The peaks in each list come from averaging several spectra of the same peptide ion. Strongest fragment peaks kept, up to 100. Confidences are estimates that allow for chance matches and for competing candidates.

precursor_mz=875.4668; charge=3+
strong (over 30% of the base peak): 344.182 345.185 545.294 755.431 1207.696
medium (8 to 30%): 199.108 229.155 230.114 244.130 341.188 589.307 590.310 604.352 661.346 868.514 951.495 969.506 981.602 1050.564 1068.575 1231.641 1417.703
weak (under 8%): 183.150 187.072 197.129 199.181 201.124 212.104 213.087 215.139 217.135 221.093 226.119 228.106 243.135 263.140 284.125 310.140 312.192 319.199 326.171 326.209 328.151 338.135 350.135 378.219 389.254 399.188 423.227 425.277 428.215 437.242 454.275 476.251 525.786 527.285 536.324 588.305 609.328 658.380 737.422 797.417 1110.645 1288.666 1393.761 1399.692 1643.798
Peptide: KFIFSSSATVYGEPEIIPIPETAK (prob. 99%)
PTMs: none
Elemental formula: C123H190N26O37
Bonds covered: 15 of 23
Order not shown by the fragments: K1-I3, A8-T9, P20-E21, T22-K24
Peak labels: y3 = 319.199, y5 = 545.294, y6 = 658.380, y7 = 755.431, y7 2+ = 378.219, y8 = 868.514, y9 = 981.602, y10 = 1110.645, y11 = 1207.696, y11 2+ = 604.352, y13 = 1393.761, b3 = 389.254, b4 = 536.324, b7 = 797.417, b9 = 969.506, b10 = 1068.575, b11 = 1231.641, b12 = 1288.666, b13 = 1417.703, b15 = 1643.798, y2-NH3 = 201.124, y5-H2O = 527.285, y7-H2O = 737.422, b9-H2O = 951.495, b9-H2O 2+ = 476.251, b10-H2O = 1050.564, b10-H2O 2+ = 525.786, b13-H2O = 1399.692, GE internal = 187.072, EI-CO internal = 215.139, YG internal = 221.093, EI internal = 243.135, VY internal = 263.140, GEP internal = 284.125, PET-H2O internal = 310.140, PET internal = 328.151, YGE internal = 350.135, PETA internal = 399.188, PIPE internal = 437.242, PIPETA internal = 609.328

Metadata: Taxonomy: Escherichia coli. Fragmentation was done with HCD.